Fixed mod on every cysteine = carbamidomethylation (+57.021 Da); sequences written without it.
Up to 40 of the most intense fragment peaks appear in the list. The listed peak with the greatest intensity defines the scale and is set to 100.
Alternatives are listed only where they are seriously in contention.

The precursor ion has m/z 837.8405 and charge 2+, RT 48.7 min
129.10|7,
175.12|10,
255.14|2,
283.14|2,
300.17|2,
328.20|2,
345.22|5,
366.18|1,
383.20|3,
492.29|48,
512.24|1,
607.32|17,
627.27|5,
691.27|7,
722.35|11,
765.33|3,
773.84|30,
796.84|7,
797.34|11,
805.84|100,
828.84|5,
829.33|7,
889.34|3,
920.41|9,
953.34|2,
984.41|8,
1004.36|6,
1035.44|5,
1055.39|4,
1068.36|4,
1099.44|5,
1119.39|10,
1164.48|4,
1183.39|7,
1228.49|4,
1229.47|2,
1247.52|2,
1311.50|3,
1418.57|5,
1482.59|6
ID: KGNM[Oxidation]EDM[Oxidation]DDDFGLR
Conf.: high
Could also be: -
Mods: oxidation on M4 and oxidation on M7; Formula: C66H103N19O28S2; Share of listed intensity explained: 79%; Precursor neutral mass: 1673.666 Da
Assignments: 175.12 [y1], 283.14 [b3-NH3], 300.17 [b3], 328.20 [y3-NH3], 345.22 [y3], 383.20 [b4-CH4SO], 492.29 [y4], 607.32 [y5], 627.27 [b6-CH4SO], 691.27 [b6], 722.35 [y6], 805.84 [parent-CH4SO 2+], 828.84 [parent-H2O 2+], 829.33 [parent-NH3 2+], 889.34 [b8-CH4SO], 920.41 [y8-CH4SO], 953.34 [b8], 984.41 [y8], 1004.36 [b9-CH4SO], 1035.44 [y9-CH4SO], 1068.36 [b9], 1099.44 [y9], 1119.39 [b10-CH4SO], 1164.48 [y10-CH4SO], 1183.39 [b10], 1228.49 [y10], 1482.59 [y13-CH4SO]

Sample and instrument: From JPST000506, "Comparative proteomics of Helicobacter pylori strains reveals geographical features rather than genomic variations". Conditions of this sample: organism: Helicobacter pylori. The proteins were cleaved with trypsin.